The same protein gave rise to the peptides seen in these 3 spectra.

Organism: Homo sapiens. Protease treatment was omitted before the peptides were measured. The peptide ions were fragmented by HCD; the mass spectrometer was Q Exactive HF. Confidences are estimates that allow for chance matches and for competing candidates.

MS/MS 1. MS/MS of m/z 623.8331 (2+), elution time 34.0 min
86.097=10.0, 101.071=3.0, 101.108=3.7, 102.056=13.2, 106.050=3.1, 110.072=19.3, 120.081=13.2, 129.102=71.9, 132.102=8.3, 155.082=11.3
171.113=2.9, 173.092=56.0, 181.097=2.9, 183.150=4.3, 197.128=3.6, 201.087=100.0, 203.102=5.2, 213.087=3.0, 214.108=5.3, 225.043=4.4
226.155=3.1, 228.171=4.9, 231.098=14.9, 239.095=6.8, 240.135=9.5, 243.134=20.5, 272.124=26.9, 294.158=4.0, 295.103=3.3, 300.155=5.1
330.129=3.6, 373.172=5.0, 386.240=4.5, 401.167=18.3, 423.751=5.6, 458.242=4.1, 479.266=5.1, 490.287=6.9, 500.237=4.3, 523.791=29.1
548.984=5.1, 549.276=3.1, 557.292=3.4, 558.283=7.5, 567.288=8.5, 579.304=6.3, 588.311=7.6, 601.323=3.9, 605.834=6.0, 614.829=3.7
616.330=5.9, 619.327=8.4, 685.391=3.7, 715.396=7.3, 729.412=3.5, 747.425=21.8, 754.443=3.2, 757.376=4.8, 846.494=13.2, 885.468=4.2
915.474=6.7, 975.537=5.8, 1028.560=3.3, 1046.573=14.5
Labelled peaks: y1 +L = 132.10, y4 +KTE = 490.29, y5 +E = 619.33, y6 +K = 747.43, y7 +V = 846.49, y7^2+ = 423.75, y8 +E = 975.54, y9 +A = 1046.57, y9^2+ = 523.79, y10^2+ +E = 588.31, b2 +AE = 201.09, b3 +A = 272.12, b4 +E = 401.17, b5 +V = 500.24, b7 +KE = 757.38, b8 +K = 885.47, b10^2+ +TE = 558.28, y2-18 = 243.13, y5-18 = 601.32, y6-18 = 729.41, y8-18^2+ = 479.27, y9-18 = 1028.56, y10-18^2+ = 579.30, b10-18^2+ = 549.28, a2 = 173.09, a4 = 373.17, p-18^2+ = 614.83, internal TE-28 = 203.10, internal TE-18 = 213.09, internal VK = 228.17, internal TE = 231.10, internal AEV = 300.16, internal EAE = 330.13, internal KEK = 386.24, L/I immonium = 86.10, K immonium = 101.11, E immonium = 102.06
Call: AEAEVKEKTEL
Estimated confidence: secure, 99%

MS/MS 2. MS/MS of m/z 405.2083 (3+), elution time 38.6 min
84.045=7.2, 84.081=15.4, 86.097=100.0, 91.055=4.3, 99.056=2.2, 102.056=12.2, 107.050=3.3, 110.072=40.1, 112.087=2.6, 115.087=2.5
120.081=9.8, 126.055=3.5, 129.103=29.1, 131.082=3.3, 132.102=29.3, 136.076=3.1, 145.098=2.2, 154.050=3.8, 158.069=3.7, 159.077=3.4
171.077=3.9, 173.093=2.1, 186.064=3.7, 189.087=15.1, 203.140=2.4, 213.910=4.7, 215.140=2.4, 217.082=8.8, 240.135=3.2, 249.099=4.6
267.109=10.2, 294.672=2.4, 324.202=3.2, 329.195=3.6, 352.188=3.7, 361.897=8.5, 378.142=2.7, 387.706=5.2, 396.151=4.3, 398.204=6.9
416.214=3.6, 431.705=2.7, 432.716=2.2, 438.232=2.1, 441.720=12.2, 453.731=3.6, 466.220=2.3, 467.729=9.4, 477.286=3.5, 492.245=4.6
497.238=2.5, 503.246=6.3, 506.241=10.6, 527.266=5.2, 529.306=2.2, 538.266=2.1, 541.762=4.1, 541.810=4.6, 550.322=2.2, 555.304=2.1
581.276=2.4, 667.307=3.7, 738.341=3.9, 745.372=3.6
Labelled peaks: y1 +L = 132.10, y2 +A = 203.14, b2 +SE = 217.08, b3^2+ +K = 173.09, b4 +A = 416.21, b5 +S = 503.25, b7 +IE = 745.37, b8^2+ +H = 441.72, b9^2+ +E = 506.24, b10^2+ +A = 541.76, b4-18 = 398.20, b8-18^2+ = 432.72, b9-18^2+ = 497.24, a2 = 189.09, internal AS-28 = 131.08, internal AS = 159.08, internal EH-18 = 249.10, internal EH = 267.11, internal EHE-18 = 378.14, internal EHE = 396.15, E-18 immonium = 84.05, K-17 immonium = 84.08, L/I immonium = 86.10, E immonium = 102.06, H immonium = 110.07
Call: SEKASIEHEAL
Estimated confidence: secure, 99%

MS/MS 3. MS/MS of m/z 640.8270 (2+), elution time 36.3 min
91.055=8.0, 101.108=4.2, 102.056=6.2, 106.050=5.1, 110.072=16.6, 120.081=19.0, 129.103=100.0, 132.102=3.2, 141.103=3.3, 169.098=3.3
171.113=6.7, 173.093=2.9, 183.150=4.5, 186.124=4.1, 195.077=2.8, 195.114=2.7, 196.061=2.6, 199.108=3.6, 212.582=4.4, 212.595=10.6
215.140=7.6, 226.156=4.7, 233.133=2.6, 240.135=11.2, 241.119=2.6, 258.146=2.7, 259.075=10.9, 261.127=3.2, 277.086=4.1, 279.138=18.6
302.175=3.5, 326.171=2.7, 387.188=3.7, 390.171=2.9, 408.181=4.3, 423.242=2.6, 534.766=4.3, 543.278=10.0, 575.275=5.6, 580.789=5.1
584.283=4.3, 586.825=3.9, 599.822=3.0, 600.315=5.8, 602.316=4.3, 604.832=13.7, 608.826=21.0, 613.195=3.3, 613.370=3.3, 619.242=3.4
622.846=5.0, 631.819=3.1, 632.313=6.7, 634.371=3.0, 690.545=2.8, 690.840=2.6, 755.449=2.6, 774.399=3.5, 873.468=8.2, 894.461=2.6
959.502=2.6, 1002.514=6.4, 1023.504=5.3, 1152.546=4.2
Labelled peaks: y1 +L = 132.10, y2 +M(+15.99) = 279.14, y3 +E = 408.18, y8 = 894.46, y9 +E = 1023.50, y10 +E = 1152.55, b2 +KE = 258.15, b3 +E = 387.19, b5 +SK = 602.32, b7 +TA = 774.40, b8 +V = 873.47, b9 +E = 1002.51, b10^2+ +M(+15.99) = 575.28, y2-64 = 215.14, y2-18 = 261.13, y3-18 = 390.17, y9-64 = 959.50, b2-18 = 240.14, b2-17 = 241.12, a1 = 101.11, p-64^2+ = 608.83, p-18^2+ = 631.82, p-17^2+ = 632.31, E immonium = 102.06
Call: KEESKTAVEM(+15.99)L
Estimated confidence: secure, 99%

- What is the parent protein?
  Centromere protein F (CENPF, P49454).